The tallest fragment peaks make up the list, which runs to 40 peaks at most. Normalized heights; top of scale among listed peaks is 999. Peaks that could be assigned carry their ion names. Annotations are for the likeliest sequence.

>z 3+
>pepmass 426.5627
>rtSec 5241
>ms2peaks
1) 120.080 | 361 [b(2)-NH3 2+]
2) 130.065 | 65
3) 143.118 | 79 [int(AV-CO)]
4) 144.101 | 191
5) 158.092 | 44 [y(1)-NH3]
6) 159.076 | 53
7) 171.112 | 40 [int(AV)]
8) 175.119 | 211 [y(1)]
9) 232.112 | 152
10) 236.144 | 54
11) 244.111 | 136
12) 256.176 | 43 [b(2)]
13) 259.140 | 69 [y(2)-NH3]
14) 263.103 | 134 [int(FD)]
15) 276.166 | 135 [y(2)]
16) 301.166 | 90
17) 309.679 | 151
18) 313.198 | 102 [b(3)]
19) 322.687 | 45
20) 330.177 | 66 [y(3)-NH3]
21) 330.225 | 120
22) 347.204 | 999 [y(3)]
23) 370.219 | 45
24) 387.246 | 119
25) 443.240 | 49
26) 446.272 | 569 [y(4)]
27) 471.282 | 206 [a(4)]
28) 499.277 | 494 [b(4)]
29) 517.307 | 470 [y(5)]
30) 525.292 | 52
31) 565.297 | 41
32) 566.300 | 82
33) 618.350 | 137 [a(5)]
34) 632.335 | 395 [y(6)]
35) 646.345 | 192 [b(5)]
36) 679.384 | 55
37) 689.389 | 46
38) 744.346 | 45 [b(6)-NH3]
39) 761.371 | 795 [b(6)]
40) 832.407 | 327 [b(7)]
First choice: RVGWFDAVATR (99%)
Matched intensity: 79%; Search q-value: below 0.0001; Measured neutral mass: 1276.666 Da

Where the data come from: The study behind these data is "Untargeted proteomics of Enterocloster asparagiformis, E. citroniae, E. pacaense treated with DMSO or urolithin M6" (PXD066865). Sample details: material: cell lysate; treatment: vehicle (DMSO); time: 4 h. Enzymatic digestion was performed using trypsin. The instrument in this experiment was Orbitrap Fusion.